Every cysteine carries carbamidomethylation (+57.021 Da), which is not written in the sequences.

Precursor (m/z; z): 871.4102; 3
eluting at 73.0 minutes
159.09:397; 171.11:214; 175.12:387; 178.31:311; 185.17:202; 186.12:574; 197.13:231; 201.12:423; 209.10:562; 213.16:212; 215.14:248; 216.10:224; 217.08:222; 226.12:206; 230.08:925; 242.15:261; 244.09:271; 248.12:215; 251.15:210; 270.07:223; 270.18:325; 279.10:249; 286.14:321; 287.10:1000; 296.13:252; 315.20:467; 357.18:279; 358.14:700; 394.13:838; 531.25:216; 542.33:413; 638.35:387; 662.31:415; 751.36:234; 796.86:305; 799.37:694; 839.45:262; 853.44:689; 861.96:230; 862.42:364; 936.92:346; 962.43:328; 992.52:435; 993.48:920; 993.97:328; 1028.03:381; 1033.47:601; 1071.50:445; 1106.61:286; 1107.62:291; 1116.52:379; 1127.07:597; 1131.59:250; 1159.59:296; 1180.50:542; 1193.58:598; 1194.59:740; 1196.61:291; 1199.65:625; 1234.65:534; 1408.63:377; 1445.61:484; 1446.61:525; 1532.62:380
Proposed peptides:
  NDGALGVITDFTDIM(ox)AYHGNSAADK (confidence 90%)
Molecular formula: C111H170N30O41S; Theoretical neutral mass: 2611.1860 Da; Matched intensity: 31%; Bonds covered: 11 of 24; Measured neutral mass: 2611.209 Da; Stretches of unproven order: N1-D2, G6-I8, T9-T12, D13-I14, G19-K25
Labelled peaks:
y7 662.31
y8 799.37
y9 962.43
y10 1033.47
y11 1180.50
y13 1408.63
y17^2 936.92
y20^2 1071.50
b2 230.08
b3 287.10
b4 358.14
y11-CH4SO 1116.52
b3-NH3 270.07
int. GAL 242.15
int. DGA 244.09
int. LGV 270.18
int. DGAL 357.18

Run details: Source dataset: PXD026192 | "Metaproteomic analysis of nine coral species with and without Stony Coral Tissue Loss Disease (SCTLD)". Recorded for this sample: organism: Diploria labyrinthiformis; material: coral nubbin (tissue with skeleton). Digestion of the proteins employed trypsin. Mass spectrometer: Orbitrap Fusion Lumos.